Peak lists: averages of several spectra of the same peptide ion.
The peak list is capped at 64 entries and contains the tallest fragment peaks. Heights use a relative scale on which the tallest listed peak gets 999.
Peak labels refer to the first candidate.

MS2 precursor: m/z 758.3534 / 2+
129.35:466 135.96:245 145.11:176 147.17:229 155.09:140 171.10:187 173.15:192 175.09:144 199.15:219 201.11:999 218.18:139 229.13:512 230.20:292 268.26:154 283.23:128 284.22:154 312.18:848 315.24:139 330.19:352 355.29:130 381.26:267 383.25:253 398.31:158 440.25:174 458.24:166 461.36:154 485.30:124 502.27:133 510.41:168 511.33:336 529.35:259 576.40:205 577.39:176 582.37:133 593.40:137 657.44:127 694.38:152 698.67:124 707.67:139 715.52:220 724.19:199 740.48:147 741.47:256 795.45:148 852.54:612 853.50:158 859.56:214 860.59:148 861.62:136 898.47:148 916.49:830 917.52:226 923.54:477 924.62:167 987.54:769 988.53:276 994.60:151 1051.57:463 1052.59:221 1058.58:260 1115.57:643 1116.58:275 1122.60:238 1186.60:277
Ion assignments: 147.17: y1; 201.11: a2; 218.18: y2; 229.13: b2; 312.18: b3-H2O; 330.19: b3; 381.26: y3; 383.25: b4-H2O; 440.25: b5-H2O; 458.24: b5; 510.41: y4; 511.33: b6-H2O; 529.35: b6; 582.37: b7-H2O; 657.44: y5 or b8; 740.48: b9-H2O or y6-H2O; 859.56: b10 or y7; 898.47: y8-H2O; 916.49: y8; 917.52: y8 13C; 987.54: y9; 1058.58: y10; 1115.57: y11; 1116.58: y11 13C; 1186.60: y12
Rank 1: DLTAGAAGTTM[Oxidation]EYAK (prob. 0.99)
Mods: oxidation on M11
Elemental formula: C63H102N16O25S
Monoisotopic mass: 1514.6923 Da
Bonds covered: 10 of 14

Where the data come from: Species sampled: Zea mays. Peptides were fragmented with HCD. Fragment masses are of low resolution, good to about 0.5 m/z.